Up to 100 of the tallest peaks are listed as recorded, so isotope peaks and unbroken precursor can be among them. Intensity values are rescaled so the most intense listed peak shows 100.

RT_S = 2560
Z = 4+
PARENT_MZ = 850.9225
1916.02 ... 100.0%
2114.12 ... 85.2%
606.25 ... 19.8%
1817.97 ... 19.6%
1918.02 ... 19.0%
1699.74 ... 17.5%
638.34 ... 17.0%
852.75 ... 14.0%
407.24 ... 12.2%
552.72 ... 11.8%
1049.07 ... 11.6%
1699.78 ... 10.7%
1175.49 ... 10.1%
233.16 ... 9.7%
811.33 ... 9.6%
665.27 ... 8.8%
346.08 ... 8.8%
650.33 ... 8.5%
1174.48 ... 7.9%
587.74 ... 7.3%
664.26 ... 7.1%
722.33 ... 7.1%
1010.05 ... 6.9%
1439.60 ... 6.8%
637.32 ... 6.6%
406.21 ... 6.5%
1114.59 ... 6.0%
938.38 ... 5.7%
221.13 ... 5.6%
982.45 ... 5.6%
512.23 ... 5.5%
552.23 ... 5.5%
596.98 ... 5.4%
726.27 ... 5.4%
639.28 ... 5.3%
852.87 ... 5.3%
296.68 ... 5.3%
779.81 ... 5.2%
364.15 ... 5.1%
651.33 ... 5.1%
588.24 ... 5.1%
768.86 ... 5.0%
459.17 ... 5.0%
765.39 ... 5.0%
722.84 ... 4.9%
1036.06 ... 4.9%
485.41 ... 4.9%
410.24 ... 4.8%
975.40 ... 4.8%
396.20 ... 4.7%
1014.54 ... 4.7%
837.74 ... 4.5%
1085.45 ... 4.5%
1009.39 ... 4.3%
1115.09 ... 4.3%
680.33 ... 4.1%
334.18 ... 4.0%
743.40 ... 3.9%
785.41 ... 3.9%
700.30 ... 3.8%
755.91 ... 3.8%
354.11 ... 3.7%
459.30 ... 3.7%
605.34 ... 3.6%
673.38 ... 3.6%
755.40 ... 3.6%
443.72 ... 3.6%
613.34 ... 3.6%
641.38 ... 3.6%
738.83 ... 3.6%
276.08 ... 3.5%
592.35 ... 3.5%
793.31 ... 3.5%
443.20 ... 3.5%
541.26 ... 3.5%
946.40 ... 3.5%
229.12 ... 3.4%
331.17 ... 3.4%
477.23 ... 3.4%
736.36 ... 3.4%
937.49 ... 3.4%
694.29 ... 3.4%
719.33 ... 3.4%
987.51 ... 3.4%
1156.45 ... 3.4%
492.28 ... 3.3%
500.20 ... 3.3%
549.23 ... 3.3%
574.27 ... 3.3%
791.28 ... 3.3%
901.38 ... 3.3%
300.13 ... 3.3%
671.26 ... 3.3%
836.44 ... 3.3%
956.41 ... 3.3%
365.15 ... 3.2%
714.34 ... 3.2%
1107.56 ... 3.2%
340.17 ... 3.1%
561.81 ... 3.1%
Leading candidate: FTFDDGQYEALPTPPVVEDPLKFSDGKPYK
Est. probability: 0.60
Other possibilities: something else [0.40]
Assignments: 221.13 a(2), 296.68 y(5)++, 364.15 int(TFD), 396.20 b(3), 407.24 y(3), 477.23 int(YEAL), 592.35 y(5), 637.32 int(PPVVED), 665.27 b(6)-H2O, 793.31 b(7)-H2O, 811.33 b(7), 1049.07 y(19)-NH3++, 1156.45 b(10)-H2O, 1174.48 b(10), 1916.02 y(17), 2114.12 y(19)
Probable second peptide in the scan: FLDDDLTDDIMC[Carbamidomethyl]VK [z=2] - 406.21 y(3), 606.25 b(5), 719.33 b(6), 1439.60 y(12)

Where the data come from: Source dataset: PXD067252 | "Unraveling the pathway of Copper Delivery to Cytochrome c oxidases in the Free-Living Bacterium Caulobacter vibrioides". Species sampled: Caulobacter vibrioides NA1000. Protease: trypsin. The instrument was timsTOF Pro.